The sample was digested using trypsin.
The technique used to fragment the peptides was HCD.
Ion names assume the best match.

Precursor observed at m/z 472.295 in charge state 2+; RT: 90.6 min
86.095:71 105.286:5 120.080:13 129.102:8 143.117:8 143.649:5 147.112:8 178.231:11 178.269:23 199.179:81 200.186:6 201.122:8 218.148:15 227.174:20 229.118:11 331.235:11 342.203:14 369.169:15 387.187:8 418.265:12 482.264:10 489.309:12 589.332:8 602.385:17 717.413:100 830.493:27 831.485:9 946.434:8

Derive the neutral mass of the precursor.
With 1.00728 as the proton mass, (m/z − 1.00728) × 2 = 942.575 Da.

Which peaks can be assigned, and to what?
y7 = 717.413, a2 = 199.179, imm. L/I = 86.095, y8 = 830.493, b2 = 227.174, y6 = 602.385, y2 = 218.148, b3 = 342.203, y5 = 489.309, y4 = 418.265, internal-LD = 229.118, y3 = 331.235, y2-NH3 = 201.122, y1 = 147.112, y1-H2O = 129.102, internal-DLAS = 387.187

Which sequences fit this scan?
LLDLASIAK
Confidence in the match: secure, 99%
Other possibilities: none found

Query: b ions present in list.
b2 and b3.

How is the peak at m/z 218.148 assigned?
Identity of m/z 218.148: y2 - the last 2 residues (AK), charge 1+.

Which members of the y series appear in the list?
y1, y2, y3, y4, y5, y6, y7 and y8.

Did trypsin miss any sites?
Count: 0.